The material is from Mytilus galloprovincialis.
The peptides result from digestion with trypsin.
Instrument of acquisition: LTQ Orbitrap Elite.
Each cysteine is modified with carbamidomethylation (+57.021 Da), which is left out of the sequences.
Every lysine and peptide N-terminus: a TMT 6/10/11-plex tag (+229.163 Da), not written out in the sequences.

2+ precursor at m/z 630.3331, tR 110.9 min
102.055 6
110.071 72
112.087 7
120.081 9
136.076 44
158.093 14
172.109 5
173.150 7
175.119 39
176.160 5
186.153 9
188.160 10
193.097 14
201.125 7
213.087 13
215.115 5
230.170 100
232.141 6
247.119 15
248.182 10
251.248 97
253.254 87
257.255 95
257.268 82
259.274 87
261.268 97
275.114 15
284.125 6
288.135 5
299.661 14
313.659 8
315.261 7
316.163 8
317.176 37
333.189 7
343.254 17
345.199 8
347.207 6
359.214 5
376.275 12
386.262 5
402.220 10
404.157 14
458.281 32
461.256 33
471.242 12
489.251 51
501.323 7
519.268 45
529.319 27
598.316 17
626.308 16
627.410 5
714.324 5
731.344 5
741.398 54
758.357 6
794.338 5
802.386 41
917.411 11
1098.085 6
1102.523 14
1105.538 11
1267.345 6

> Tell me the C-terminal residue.
R = arginine.

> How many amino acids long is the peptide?
The peptide has 9 residues.

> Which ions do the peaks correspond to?
112.087: Imm-R-NH3 | 158.093: y1-NH3 | 175.119: y1 | 215.115: y2-NH3 | 230.170: intact tag | 232.141: y2 | 284.125: int(DAP) | 315.261: a1 | 316.163: y3-NH3 | 333.189: y3 | 343.254: b1 | 458.281: b2 | 501.323: a3 | 519.268: y4 | 529.319: b3 | 714.324: y6-NH3 | 731.344: y6 | 741.398: b5 | 802.386: y7 | 917.411: y8

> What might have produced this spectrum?
LDAPDWTGR
Posterior probability: 0.99
Other possibilities: none

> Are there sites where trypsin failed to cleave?
It has none.

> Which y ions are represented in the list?
y1, y2, y3, y4, y6, y7 and y8.

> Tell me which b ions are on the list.
b1, b2, b3 and b5.

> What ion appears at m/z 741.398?
The signal at m/z 741.398 is annotated b5: the first 5 residues (LDAPD), charge 1+.